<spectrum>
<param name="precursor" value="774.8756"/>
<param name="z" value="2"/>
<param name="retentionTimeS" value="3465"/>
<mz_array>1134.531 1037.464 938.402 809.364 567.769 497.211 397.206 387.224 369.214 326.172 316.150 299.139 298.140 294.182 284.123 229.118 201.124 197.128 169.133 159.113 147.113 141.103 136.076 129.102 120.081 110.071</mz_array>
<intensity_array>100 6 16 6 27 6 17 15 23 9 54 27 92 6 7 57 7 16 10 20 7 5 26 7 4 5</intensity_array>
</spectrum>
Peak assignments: 147.113 (y1), 294.182 (y2), 809.364 (y6), 938.402 (y7), 1037.464 (y8), 1134.531 (y9), 567.769 (y9²⁺), 229.118 (b2), 316.150 (b3), 129.102 (y1-H2O), 298.140 (b3-H2O), 397.206 (b4-H2O), 201.124 (a2), 169.133 (VP-CO internal), 197.128 (VP internal), 326.172 (PVE internal), 120.081 (imm(F))
Top candidate: LDSVPVEEQEEFK
Certainty: firm, 99%
PTMs: none
Precursor mass error: +0.7 ppm
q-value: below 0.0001
Order not shown by the fragments: L1-D2, E8-E11

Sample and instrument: This one is from Homo sapiens. Experimental condition: strain: U2OS; material: cells. Proteolysis: trypsin. Recorded on Q Exactive.